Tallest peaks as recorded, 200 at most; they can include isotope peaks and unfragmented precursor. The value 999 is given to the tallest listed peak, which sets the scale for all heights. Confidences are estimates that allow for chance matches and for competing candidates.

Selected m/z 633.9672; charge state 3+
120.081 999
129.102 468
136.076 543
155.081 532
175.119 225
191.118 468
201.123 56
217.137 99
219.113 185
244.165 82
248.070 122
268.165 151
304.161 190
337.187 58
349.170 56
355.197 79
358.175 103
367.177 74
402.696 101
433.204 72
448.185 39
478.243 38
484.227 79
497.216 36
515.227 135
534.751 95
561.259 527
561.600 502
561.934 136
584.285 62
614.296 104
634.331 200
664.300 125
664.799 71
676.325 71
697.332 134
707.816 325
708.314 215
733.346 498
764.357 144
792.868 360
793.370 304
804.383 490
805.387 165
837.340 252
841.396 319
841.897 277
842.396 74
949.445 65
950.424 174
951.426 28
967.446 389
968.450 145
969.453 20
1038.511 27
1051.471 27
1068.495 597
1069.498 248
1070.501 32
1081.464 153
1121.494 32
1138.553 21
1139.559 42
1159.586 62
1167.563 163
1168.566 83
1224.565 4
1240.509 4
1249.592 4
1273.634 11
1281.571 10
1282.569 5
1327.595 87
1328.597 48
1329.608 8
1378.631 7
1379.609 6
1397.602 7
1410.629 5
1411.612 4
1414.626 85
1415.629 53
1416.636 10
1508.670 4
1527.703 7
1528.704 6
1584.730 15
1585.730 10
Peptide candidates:
* FAPGLSC[Carbamidomethyl]VTYAGDKEER [0.99]
Modifications: carbamidomethylation on C7; Molecular formula: C82H126N22O28S; Intensity explained: 71%; Cleavages seen: 14 of 16; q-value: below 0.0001; Neutral mass: 1898.880 Da
Ion assignments: {"175.119": "y_1", "304.161": "y_2", "433.204": "y_3", "676.325": "y_5", "367.177": "y_6^2", "804.383": "y_7", "402.696": "y_7^2", "967.446": "y_8", "484.227": "y_8^2", "1068.495": "y_9", "534.751": "y_9^2", "584.285": "y_10^2", "1327.595": "y_11", "664.300": "y_11^2", "1414.626": "y_12", "707.816": "y_12^2", "1527.703": "y_13", "764.357": "y_13^2", "1584.730": "y_14", "792.868": "y_14^2", "841.396": "y_15^2", "219.113": "b_2", "1224.565": "b_12", "358.175": "y_6-H2O^2", "950.424": "y_8-NH3", "1051.471": "y_9-NH3", "1397.602": "y_12-NH3", "191.118": "a_2", "155.081": "PG internal", "201.123": "LS internal", "248.070": "SC[Carbamidomethyl] internal", "268.165": "PGL internal", "355.197": "PGLS internal", "448.185": "SC[Carbamidomethyl]VT internal", "515.227": "PGLSC[Carbamidomethyl] internal", "614.296": "PGLSC[Carbamidomethyl]V internal", "120.081": "F immonium", "136.076": "Y immonium", "664.799": "y_11^2 M+1", "708.314": "y_12^2 M+1", "793.370": "y_14^2 M+1", "805.387": "y_7 M+1", "841.897": "y_15^2 M+1", "842.396": "y_15^2 M+2", "951.426": "y_8-NH3 M+1", "968.450": "y_8 M+1", "969.453": "y_8 M+2", "1069.498": "y_9 M+1", "1070.501": "y_9 M+2", "1328.597": "y_11 M+1", "1329.608": "y_11 M+2", "1415.629": "y_12 M+1", "1416.636": "y_12 M+2", "1528.704": "y_13 M+1", "1585.730": "y_14 M+1"}

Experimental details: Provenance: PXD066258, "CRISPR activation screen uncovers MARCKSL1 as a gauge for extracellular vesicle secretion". Material from Homo sapiens was analysed. Enzymatic digestion was performed using trypsin. The method of fragmentation was HCD.